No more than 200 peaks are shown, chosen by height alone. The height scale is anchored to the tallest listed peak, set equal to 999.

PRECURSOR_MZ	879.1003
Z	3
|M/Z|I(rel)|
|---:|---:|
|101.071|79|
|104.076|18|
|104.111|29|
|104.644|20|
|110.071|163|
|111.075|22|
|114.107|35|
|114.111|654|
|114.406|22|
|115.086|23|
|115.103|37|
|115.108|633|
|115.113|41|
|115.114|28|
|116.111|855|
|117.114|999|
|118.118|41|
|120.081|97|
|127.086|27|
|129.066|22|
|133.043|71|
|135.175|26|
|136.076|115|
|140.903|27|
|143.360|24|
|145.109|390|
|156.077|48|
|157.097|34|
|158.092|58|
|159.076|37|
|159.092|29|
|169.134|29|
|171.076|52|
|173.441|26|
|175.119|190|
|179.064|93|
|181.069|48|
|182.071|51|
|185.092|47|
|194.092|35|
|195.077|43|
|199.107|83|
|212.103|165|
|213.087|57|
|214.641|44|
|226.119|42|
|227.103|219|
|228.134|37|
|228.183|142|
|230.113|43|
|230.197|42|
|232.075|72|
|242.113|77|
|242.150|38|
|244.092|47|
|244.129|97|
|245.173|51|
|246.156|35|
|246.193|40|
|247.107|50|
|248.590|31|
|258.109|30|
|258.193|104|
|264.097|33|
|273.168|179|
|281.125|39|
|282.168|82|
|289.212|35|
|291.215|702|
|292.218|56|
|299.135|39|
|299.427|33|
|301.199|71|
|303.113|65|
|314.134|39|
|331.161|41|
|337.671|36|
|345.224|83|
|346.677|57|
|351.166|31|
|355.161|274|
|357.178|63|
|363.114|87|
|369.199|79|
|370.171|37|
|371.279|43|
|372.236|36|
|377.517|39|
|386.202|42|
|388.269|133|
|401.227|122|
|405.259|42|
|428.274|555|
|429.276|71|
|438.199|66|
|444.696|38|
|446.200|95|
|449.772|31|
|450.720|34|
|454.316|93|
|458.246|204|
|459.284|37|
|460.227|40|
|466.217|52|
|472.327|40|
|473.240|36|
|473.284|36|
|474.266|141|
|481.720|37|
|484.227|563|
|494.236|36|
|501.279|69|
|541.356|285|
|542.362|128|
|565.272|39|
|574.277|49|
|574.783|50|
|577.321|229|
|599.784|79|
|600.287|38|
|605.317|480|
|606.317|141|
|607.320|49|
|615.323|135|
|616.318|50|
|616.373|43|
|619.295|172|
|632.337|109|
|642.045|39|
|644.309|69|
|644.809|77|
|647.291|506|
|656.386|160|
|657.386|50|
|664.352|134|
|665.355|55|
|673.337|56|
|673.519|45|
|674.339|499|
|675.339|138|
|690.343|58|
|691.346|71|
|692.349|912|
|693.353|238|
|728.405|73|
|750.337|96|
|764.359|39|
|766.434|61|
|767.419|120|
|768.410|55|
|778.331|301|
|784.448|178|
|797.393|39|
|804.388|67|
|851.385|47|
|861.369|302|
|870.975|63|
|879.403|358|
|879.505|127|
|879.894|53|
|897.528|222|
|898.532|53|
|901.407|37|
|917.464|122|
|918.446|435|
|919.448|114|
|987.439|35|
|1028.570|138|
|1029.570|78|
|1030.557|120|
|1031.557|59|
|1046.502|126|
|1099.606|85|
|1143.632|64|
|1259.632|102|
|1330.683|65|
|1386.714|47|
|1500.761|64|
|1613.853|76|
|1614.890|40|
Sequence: (itraq4)-QQGFSPEQTSAAC(cam)AMLQDLHK(itraq4) - 99%
Modifications: an iTRAQ 4-plex tag on the N-terminus, carbamidomethylation on C13 and an iTRAQ 4-plex tag on K21 | Calculated mass: 2634.2774 Da | Error: +0.6 ppm | Protein: Cilia- and flagella-associated protein 119 (Cfap119, Q6NZQ0) | Species: Mus musculus | Observed mass: 2634.279 Da
Fragment annotation: imm(Q) = 101.071, imm(H) = 110.071, imm(H) 13C = 111.075, reporter ion = 114.107, reporter ion = 114.111, reporter ion = 115.103, reporter ion = 115.108, reporter ion = 115.113, reporter ion = 115.114, reporter ion = 116.111, reporter ion = 117.114, reporter ion 13C = 118.118, imm(F) = 120.081, imm(C(cam)) = 133.043, intact tag = 145.109, internal SP-CO = 157.097, internal SA = 159.076, internal SP = 185.092, internal PE-CO = 199.107, internal QT-H2O = 212.103, y2 2+ = 214.641, internal PE = 227.103, internal QT = 230.113, internal AC(cam) = 232.075, internal LQ = 242.150, internal QD = 244.092, a1 = 245.173, internal EQ = 258.109, b1 = 273.168, y1 = 291.215, y1 13C = 292.218, internal AAC(cam) = 303.113, internal SPE = 314.134, internal TSAA = 331.161, internal PEQ = 355.161, internal LQD = 357.178, internal C(cam)AM = 363.114, b2 = 401.227, y2 = 428.274, y2 13C = 429.276, b3 = 458.246, internal QDLH = 494.236, y3 = 541.356, y3 13C = 542.362, a4 = 577.321, b4 = 605.317, b4 13C = 606.317, b4 13C2 = 607.320, y4 = 656.386, y4 13C = 657.386, a5 = 664.352, a5 13C = 665.355, b5-H2O = 674.339, b5-H2O 13C = 675.339, b5 = 692.349, b5 13C = 693.353, y5-H2O = 766.434, y5-NH3 = 767.419, y5 = 784.448, y6 = 897.528, y6 13C = 898.532, b7 = 918.446, b7 13C = 919.448, y7 = 1028.570, y7 13C = 1029.570, b8 = 1046.502, y8 = 1099.606, y9 = 1259.632, y10 = 1330.683

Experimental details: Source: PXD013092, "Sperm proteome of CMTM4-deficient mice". Organism of origin: Mus musculus. Sample details: material: sperm; itraq mix: Cmtm4 knockout and wild type. Proteolysis was carried out with trypsin. Acquisition instrument: Q Exactive.